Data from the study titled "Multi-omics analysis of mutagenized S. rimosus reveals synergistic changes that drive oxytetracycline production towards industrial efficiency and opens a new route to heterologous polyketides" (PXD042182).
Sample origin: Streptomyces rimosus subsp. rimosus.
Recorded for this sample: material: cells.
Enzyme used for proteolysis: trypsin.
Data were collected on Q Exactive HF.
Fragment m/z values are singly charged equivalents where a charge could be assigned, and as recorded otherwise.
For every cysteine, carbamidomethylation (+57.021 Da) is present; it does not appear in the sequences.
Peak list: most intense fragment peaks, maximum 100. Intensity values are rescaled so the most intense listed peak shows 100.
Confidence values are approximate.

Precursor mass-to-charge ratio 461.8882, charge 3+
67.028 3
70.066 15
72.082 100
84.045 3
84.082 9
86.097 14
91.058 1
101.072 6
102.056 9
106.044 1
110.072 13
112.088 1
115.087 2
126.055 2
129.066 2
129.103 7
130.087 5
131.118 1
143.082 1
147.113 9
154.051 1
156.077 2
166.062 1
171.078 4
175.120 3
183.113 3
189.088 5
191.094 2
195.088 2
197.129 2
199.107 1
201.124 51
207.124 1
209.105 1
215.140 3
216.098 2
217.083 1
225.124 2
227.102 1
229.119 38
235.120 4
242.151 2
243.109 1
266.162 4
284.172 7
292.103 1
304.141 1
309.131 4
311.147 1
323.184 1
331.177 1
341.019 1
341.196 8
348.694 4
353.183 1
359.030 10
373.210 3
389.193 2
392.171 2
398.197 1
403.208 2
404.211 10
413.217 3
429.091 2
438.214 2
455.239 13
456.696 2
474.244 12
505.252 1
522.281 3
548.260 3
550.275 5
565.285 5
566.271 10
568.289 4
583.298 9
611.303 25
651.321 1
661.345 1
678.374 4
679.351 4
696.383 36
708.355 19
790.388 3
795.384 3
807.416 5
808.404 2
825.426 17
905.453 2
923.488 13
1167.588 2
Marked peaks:
147.113,y(1) +K
373.210,y(3) +PE
1167.588,y(10)
217.083,b(2) +SE
456.696,b(8)(2+)
129.103,y(1)-H2O
130.087,y(1)-NH3
189.088,a(2)
70.066,imm P
72.082,imm V
84.045,imm E-H2O
84.082,imm K-NH3
102.056,imm E
110.072,imm H
112.088,imm R-NH3
Top candidate: SETGRHEDVPEK
Confidence: 0.90
Modifications: none | Molecular formula: C56H90N18O23 | Monoisotopic mass: 1382.6426 Da | Error: +0.1 ppm | Matched intensity: 30% | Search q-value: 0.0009 | Species: Streptomyces rimosus | Residues the ladder does not order: S1-E2, T3-D8, P10-E11